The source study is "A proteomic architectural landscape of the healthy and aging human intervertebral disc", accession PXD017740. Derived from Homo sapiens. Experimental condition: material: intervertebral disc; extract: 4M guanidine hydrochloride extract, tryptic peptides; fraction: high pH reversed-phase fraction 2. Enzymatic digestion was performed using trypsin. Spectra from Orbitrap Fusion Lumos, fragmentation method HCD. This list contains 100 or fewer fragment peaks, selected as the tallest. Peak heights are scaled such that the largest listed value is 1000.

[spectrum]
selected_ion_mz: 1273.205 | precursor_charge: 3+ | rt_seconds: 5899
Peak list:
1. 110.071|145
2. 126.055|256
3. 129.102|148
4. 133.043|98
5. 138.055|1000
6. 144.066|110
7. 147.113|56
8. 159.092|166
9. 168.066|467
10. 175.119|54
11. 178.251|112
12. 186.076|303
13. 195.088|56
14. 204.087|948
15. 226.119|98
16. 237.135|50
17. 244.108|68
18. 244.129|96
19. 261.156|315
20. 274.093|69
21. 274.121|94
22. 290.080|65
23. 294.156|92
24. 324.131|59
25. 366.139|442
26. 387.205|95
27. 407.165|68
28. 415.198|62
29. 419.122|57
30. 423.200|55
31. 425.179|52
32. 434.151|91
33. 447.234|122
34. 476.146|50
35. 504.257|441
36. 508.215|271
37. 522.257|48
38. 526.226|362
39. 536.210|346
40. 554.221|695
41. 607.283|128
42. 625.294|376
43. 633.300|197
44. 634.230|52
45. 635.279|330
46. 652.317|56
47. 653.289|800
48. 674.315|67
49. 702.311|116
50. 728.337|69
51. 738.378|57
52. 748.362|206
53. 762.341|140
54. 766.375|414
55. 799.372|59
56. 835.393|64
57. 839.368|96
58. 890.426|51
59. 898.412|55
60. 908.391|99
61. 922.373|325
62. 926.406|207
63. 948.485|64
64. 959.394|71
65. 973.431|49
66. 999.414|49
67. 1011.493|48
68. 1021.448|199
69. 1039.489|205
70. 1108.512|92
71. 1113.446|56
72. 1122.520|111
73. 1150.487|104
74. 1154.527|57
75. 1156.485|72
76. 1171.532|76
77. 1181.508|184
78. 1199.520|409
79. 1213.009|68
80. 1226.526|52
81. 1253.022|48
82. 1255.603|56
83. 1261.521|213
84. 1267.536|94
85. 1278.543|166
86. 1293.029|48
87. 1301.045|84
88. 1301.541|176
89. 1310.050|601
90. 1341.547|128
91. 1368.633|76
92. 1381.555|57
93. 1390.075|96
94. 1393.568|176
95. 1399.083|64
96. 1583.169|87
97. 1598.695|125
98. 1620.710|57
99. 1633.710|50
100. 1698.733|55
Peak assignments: b6 at 653.29 | b5 at 554.22 | y22++ at 1310.05 | y4 at 504.26 | b7 at 766.38 | b10 at 1199.52 | a6 at 625.29 | a5 at 526.23 | b5-H2O at 536.21 | b6-H2O at 635.28 | y7 at 922.37 | y2 at 261.16 | y21++ at 1261.52 | b8 at 926.41 | b7-H2O at 748.36 | b9 at 1039.49 | y8 at 1021.45 | y5 at 633.30 | b10-H2O at 1181.51 | y22-NH3++ at 1301.54 | y11 at 1393.57 | imm W at 159.09 | y10 at 1278.54 | y1-H2O at 129.10 | imm H at 110.07 | y6 at 762.34 | y3 at 447.23 | y9 at 1150.49 | b8-H2O at 908.39 | imm C(cam) at 133.04 | y23++ at 1390.08 | y2-NH3 at 244.13 | int IC(cam)L at 387.21 | precursor-NH3+++ at 1267.54 | int IC(cam) at 274.12 | int GHV at 294.16 | int C(cam)LC(cam) at 434.15 | y26++ at 1583.17 | y22-H2O++ at 1301.05 | a10 at 1171.53 | b20++ at 1156.49 | y15++ at 959.39 | int GW at 244.11 | int C(cam)E at 290.08 | b24++ at 1399.08 | int PPGY at 415.20 | int EGH at 324.13 | int C(cam)EE at 419.12 | y13 at 1620.71 | a7 at 738.38 | y23-NH3++ at 1381.56 | y1 at 147.11 | int GH at 195.09 | a8 at 898.41 | int EGHV at 423.20 | int TEGH at 425.18 | int C(cam)EEG at 476.15 | int HV at 237.14 | a9 at 1011.49
Ranked matches:
#1 ETEGHVIC(cam)LC(cam)PPGYTGEHC(cam)NIDQEVC(cam)EEGWNK (prob. 0.99)
Modifications: carbamidomethylation on C8, carbamidomethylation on C10, carbamidomethylation on C19 and carbamidomethylation on C26; Calculated mass: 3816.5913 Da; Bond coverage: 21 of 31; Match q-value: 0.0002; Protein match: Aggrecan core protein (ACAN, P16112); Location: 2295-2326; Taxon: Homo sapiens; Neutral mass: 3816.593 Da